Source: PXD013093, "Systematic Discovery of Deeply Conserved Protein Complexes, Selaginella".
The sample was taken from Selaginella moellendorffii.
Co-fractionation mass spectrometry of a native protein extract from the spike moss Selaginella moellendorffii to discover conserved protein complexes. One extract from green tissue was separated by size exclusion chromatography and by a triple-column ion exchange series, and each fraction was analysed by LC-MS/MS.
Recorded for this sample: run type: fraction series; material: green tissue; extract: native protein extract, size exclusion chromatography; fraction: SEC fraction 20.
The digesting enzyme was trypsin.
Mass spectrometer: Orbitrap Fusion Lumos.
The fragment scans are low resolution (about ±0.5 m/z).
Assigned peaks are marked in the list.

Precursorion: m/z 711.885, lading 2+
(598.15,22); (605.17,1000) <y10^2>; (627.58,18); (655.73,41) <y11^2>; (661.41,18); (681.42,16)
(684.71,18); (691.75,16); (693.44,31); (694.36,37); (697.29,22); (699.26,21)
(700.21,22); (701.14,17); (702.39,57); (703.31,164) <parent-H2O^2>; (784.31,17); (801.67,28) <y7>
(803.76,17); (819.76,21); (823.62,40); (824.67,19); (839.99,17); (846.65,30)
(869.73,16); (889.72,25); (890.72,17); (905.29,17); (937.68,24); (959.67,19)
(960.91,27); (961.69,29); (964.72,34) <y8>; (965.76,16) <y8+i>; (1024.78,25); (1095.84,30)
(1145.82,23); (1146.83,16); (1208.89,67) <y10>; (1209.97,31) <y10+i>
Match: ITPFYNVQDVVK
Confidence: likely